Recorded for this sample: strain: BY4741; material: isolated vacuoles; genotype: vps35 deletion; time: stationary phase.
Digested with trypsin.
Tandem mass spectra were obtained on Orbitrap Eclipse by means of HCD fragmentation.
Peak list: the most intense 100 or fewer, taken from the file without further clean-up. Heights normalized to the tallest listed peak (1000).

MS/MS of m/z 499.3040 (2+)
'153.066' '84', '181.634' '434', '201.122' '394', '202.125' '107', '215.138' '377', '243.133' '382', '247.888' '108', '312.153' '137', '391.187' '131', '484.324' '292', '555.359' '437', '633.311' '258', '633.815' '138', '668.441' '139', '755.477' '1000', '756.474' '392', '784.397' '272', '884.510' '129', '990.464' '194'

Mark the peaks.
201.122 SI internal | 202.125 SI internal M+1 | 215.138 a2 | 243.133 b2 | 312.153 b3-H2O | 484.324 y4 | 555.359 y5 | 668.441 y6 | 755.477 y7 | 756.474 y7 M+1 | 884.510 y8

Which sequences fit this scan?
LESIAPLVR
Confidence: almost certain
Runners-up: none

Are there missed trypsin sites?
No, none.

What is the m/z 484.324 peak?
The peak at m/z 484.324 is assigned to y4, which represents the last 4 residues (PLVR), charge 1+.

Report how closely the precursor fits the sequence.
Calculated m/z: 499.3057; error: -3.3 ppm.